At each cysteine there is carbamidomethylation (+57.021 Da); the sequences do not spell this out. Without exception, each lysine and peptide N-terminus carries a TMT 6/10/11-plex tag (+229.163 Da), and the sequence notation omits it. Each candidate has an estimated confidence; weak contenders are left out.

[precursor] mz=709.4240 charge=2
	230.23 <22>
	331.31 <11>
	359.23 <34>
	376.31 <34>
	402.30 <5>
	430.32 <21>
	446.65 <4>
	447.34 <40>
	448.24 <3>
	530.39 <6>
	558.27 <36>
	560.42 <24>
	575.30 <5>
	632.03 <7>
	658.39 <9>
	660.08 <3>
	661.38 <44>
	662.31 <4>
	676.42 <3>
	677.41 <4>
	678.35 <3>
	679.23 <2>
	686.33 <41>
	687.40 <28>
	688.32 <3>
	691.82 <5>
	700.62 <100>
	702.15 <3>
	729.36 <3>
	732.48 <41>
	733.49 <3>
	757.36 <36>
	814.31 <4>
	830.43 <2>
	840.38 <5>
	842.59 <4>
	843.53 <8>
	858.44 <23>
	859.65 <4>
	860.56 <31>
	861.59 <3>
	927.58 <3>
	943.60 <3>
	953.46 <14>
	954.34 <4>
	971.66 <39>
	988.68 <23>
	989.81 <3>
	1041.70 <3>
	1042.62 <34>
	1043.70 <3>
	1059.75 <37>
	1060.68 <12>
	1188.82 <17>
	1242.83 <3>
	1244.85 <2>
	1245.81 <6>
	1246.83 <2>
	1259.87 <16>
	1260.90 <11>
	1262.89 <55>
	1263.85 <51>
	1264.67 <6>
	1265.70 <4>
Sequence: EAQQATLAK
Conf.: 0.99
Alternatives: none
Formula: C56[13C]8H110N14[15N]2O19
Error: -0.5 ppm
Matched intensity: 72%
Bonds covered: 8 of 8
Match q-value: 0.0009
Taxon: Paratrimastix pyriformis
Measured neutral mass: 1416.833 Da
Termini: one end was not made by the enzyme
Ions assigned:
331.31	a1 or y4²⁺
359.23	b1
376.31	y1
402.30	a2
430.32	b2 or y2-NH3
447.34	y2
448.24	y2 13C
558.27	b3
560.42	y3
658.39	a4
661.38	y4
662.31	y4 13C
686.33	b4
700.62	p-H2O²⁺
732.48	y5
733.49	y5 13C
757.36	b5
830.43	a6
840.38	b6-H2O
842.59	y6-H2O
843.53	y6-NH3
858.44	b6
860.56	y6
861.59	y6 13C
943.60	a7
953.46	b7-H2O
954.34	b7-H2O 13C
971.66	b7
988.68	y7
989.81	y7 13C
1041.70	y8-H2O
1042.62	b8
1043.70	b8 13C
1059.75	y8
1060.68	y8 13C

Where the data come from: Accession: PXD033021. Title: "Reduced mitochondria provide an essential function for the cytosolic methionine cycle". The sample under study is from Paratrimastix pyriformis. Recorded for this sample: material: cells; tmt channels: differential centrifugation subcellular fractions (LOPIT). The enzyme used for digestion was trypsin. Measured on Orbitrap Fusion (CID). MS2 resolution: low (0.5 m/z tolerance).